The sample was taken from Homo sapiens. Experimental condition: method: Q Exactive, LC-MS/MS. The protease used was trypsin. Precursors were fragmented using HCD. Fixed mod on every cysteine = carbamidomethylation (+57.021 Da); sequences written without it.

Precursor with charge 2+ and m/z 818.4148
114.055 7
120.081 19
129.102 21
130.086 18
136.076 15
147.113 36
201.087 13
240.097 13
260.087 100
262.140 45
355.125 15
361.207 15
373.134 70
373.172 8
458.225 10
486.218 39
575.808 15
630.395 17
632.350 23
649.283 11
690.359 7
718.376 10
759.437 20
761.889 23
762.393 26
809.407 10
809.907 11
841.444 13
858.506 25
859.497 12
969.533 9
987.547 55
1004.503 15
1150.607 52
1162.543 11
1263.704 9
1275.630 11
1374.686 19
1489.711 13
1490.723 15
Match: [Acetyl]-ASGDLYEVERIVDK (very strong)
Mods: acetylation on the N-terminus; Calculated mass: 1634.8152 Da; Intensity explained: 92%; Protein: Chromodomain Y-like protein 2 (CDYL2, Q8N8U2); Position in protein: 2-15; Species: Homo sapiens; Observed mass: 1634.815 Da
Peak assignments:
  114.055 b1
  129.102 y1-H2O
  130.086 y1-NH3
  136.076 imm(Y)
  147.113 y1
  201.087 b2
  240.097 b3-H2O
  260.087 internal SGD
  262.140 y2
  355.125 b4-H2O
  361.207 y3
  373.134 b4
  373.172 internal SGDL
  458.225 a5
  486.218 b5
  575.808 y9++
  630.395 y5
  632.350 y10++
  649.283 b6
  718.376 y12++
  759.437 y6
  761.889 y13++
  762.393 y13++ isotope
  809.407 prec-H2O++
  809.907 prec-NH3++
  858.506 y7
  969.533 y8-H2O
  987.547 y8
  1150.607 y9
  1162.543 b10
  1263.704 y10
  1275.630 b11
  1374.686 b12
  1489.711 b13
  1490.723 b13 isotope